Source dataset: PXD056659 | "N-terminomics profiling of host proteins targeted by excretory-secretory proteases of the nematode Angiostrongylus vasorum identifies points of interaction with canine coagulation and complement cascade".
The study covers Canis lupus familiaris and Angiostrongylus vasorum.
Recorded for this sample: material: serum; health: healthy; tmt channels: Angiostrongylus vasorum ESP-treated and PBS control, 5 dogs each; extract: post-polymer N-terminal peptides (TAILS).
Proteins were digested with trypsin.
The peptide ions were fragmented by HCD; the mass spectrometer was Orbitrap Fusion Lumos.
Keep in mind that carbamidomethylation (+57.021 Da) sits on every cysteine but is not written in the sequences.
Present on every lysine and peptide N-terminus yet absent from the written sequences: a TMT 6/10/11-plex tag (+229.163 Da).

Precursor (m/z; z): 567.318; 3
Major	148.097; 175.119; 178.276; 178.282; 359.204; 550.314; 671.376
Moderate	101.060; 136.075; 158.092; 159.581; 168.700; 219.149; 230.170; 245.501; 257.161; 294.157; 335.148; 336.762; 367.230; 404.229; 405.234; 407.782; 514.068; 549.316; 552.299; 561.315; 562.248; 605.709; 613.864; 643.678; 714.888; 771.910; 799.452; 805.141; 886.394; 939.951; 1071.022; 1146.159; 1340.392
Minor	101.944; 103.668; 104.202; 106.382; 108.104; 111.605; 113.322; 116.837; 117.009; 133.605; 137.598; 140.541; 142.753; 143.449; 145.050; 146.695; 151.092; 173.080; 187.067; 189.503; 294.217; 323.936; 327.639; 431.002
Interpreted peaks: 158.092 y1-NH3, 175.119 y1, 230.170 tag ion, 294.217 b1++, 359.204 y3, 407.782 b3++, 561.315 precursor-H2O+++, 613.864 b7++, 671.376 b8++, 714.888 b9++, 886.394 y8
Proposed sequence: KINPEGEDSPR [98%]
Modified residues: only the fixed ones | Theoretical neutral mass: 1698.9306 Da | Explained intensity: 29% | Backbone bonds with an ion: 6 of 10 | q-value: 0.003 | Specificity: one end was not made by the enzyme